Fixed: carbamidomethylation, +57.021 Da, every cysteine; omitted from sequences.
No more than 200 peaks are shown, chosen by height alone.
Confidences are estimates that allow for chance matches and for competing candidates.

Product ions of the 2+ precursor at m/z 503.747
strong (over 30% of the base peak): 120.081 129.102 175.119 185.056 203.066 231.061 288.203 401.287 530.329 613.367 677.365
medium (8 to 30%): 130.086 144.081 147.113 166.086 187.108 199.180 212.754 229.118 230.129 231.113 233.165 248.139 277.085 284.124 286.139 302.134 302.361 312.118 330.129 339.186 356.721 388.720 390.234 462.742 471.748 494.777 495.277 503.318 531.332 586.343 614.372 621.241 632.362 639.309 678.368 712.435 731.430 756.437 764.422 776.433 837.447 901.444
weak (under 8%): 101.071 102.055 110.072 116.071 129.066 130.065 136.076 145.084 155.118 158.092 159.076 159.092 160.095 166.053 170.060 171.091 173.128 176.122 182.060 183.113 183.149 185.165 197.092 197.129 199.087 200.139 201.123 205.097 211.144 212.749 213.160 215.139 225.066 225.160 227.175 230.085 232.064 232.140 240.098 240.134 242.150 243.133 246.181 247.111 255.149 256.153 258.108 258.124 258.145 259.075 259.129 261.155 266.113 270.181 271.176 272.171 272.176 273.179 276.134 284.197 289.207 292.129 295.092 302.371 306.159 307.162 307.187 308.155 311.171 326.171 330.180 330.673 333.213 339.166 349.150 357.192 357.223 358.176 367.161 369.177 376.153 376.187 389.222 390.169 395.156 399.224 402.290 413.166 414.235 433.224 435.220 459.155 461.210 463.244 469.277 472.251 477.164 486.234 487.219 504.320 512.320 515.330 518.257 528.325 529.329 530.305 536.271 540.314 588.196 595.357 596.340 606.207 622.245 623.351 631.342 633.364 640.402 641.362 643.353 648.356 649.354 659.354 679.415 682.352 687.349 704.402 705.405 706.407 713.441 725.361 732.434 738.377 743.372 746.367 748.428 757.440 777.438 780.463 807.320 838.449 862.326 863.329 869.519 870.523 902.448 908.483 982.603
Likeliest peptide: DDVM(ox)EILR (secure)
Modified residues: oxidation on M4 | Formula: C41H71N11O16S | Calculated mass: 1005.4801 Da | Cleavages seen: 6 of 7 | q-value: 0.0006 | Neutral mass: 1005.479 Da | Order taken from the database: none
Peak labels: 102.055 = imm(E) | 158.092 = y1-NH3 | 175.119 = y1 | 176.122 = y1 M+1 | 203.066 = a2 | 231.061 = b2 | 232.064 = b2 M+1 | 271.176 = y2-NH3 | 288.203 = y2 | 289.207 = y2 M+1 | 302.134 = a3 | 307.187 = y5-CH4SO++ | 312.118 = b3-H2O | 330.129 = b3 | 330.180 = y5-H2O++ | 330.673 = y5-NH3++ | 339.186 = y5++ | 356.721 = y6-CH4SO++ | 357.223 = y6-CH4SO++ M+1 | 376.153 = VM(ox)E internal | 388.720 = y6++ | 389.222 = y6++ M+1 | 390.169 = M(ox)EI internal | 401.287 = y3 | 402.290 = y3 M+1 | 413.166 = b4-CH4SO | 459.155 = b4-H2O | 471.748 = precursor-CH4SO++ | 472.251 = precursor-CH4SO++ M+1 | 477.164 = b4 | 512.320 = y4-H2O | 530.329 = y4 | 531.332 = y4 M+1 | 588.196 = b5-H2O | 606.207 = b5 | 613.367 = y5-CH4SO | 614.372 = y5-CH4SO M+1 | 659.354 = y5-H2O | 677.365 = y5 | 678.368 = y5 M+1 | 712.435 = y6-CH4SO | 713.441 = y6-CH4SO M+1 | 776.433 = y6 | 777.438 = y6 M+1

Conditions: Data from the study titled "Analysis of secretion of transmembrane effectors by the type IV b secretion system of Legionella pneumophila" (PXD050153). Sample from Legionella pneumophila. Proteins were cut into peptides with trypsin. Fragmentation was carried out by HCD, with Q Exactive as the instrument.